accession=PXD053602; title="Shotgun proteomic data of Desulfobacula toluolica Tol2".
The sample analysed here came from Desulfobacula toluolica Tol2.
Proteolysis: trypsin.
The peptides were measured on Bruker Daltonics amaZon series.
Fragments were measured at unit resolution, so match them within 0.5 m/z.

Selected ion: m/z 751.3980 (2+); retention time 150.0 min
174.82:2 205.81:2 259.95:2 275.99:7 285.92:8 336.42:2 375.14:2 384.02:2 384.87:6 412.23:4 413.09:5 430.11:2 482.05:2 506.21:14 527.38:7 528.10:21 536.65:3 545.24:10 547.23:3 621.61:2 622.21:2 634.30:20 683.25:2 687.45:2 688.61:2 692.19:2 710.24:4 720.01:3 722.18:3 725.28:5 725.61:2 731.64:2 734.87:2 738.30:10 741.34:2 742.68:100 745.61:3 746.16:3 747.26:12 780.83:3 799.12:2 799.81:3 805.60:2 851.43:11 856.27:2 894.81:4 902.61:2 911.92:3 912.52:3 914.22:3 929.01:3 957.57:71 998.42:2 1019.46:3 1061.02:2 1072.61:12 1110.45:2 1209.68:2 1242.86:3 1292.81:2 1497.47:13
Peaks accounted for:
m/z 275.99: y2
m/z 375.14: y3
m/z 506.21: y4
m/z 634.30: y5
m/z 747.26: y6
m/z 957.57: y8
m/z 1072.61: y9
m/z 259.95: b2
m/z 430.11: b4
m/z 545.24: b5
m/z 412.23: b4-H2O
m/z 413.09: b4-NH3
m/z 528.10: b5-NH3
m/z 738.30: b7-NH3
m/z 851.43: b8-NH3
m/z 1209.68: b11-NH3
m/z 742.68: precursor-H2O^2
Best candidate: QMGLDPILQMVTR (very strong)
Modified residues: none
Chemical formula: C64H112N18O19S2
Monoisotopic mass: 1500.7793 Da
Precursor mass error: +1.5 ppm
Explained intensity: 70%
Backbone bonds with an ion: 8 of 12
Measured neutral mass: 1500.781 Da
Stretches of unproven order: Q1-M2, G3-L4, P6-I7, T12-R13